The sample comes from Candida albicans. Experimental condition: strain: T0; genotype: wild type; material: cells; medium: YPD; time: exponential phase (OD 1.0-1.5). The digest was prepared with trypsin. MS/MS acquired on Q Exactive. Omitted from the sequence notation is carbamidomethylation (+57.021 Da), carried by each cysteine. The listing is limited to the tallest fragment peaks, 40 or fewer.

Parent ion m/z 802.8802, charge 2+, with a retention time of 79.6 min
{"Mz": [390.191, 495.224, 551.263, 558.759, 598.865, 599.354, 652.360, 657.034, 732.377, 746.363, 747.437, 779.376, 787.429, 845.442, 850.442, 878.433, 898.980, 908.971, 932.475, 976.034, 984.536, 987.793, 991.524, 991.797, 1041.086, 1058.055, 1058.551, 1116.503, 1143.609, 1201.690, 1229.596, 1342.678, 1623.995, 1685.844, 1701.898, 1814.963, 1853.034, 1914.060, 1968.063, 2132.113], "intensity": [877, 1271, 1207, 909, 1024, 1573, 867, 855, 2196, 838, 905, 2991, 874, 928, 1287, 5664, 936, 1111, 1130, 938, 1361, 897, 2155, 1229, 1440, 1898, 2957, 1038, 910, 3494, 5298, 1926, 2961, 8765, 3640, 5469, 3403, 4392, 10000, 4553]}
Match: AEESDDLIKDLLED, probability 90%
Modifications: none | Formula: C67H109N15O30 | Monoisotopic mass: 1603.7465 Da | Error: -0.4 ppm | Intensity explained: 12% | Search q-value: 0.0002 | Taxon: Candida albicans
Matched peaks:
b11: 1229.596
y6: 732.377
b12: 1342.678
b10: 1116.503
b10 2+: 558.759